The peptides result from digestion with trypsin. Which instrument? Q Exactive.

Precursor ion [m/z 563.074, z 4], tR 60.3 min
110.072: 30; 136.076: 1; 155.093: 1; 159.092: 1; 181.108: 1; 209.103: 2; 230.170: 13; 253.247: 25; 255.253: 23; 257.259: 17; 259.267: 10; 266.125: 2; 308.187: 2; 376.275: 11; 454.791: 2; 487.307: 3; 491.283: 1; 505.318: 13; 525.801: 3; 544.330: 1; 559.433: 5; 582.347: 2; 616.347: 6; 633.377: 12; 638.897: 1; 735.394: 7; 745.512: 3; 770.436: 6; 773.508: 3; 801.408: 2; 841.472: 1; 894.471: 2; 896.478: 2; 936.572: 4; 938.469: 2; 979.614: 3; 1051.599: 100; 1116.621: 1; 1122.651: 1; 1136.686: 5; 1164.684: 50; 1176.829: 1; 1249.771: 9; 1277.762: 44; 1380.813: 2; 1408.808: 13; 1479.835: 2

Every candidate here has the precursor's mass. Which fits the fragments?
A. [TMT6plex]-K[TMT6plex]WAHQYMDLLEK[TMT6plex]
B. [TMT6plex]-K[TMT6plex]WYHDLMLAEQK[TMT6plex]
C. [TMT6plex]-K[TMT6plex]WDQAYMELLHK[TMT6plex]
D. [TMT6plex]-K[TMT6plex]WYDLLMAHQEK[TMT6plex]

The answer is [TMT6plex]-K[TMT6plex]WYDLLMAHQEK[TMT6plex], option D.

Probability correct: 0.99
Labelled peaks:
376.275  y1
505.318  y2
633.377  y3
770.436  y4
841.472  y5
773.508  b2
936.572  b3
1051.599  b4
1164.684  b5
1277.762  b6
1408.808  b7
1479.835  b8
487.307  y2-H2O
616.347  y3-NH3
308.187  y3-H2O++
559.433  a1
745.512  a2
1136.686  a5
1249.771  a6
1380.813  a7
181.108  internal AH-CO
209.103  internal AH
266.125  internal HQ
110.072  immonium H
136.076  immonium Y
159.092  immonium W
230.170  cleaved tag